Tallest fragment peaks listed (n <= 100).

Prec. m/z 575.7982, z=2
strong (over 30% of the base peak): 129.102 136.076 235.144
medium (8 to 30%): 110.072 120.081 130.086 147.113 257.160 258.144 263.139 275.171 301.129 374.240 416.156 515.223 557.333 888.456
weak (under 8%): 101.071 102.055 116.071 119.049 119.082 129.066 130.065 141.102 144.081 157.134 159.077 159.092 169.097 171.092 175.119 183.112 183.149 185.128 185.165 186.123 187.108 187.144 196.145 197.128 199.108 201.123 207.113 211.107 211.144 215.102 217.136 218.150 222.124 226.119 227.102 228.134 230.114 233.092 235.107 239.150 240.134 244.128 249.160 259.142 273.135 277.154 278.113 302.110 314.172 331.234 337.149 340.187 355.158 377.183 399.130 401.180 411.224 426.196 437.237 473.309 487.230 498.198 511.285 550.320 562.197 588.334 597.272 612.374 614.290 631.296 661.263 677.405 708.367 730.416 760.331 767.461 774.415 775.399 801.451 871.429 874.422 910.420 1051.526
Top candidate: VYNWDVVQK
Confidence: 0.99
Chemical formula: C54H79N13O15; Monoisotopic mass: 1149.5819 Da; Intensity explained: 63%; Cleavages seen: 8 of 8; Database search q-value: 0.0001; Species: Neurospora crassa; Residues whose order the peaks leave open: none
Annotation:
147.113,y1
275.171,y2
374.240,y3
473.309,y4
588.334,y5
774.415,y6
888.456,y7
1051.526,y8
263.139,b2
377.183,b3
129.102,y1-H2O
130.086,y1-NH3
257.160,y2-H2O
258.144,y2-NH3
871.429,y7-NH3
661.263,b5-NH3
760.331,b6-NH3
235.144,a2
187.108,int(DV-CO)
215.102,int(DV)
228.134,int(VQ)
273.135,int(NW-CO)
278.113,int(YN)
301.129,int(NW)
314.172,int(DVV)
401.180,int(WDV)
416.156,int(NWD)
515.223,int(NWDV)
101.071,immonium Q
136.076,immonium Y
159.092,immonium W

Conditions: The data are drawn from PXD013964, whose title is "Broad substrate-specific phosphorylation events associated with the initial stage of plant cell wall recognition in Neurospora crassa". Organism: Neurospora crassa. The protease used was trypsin. Mass spectrometer used: Q Exactive.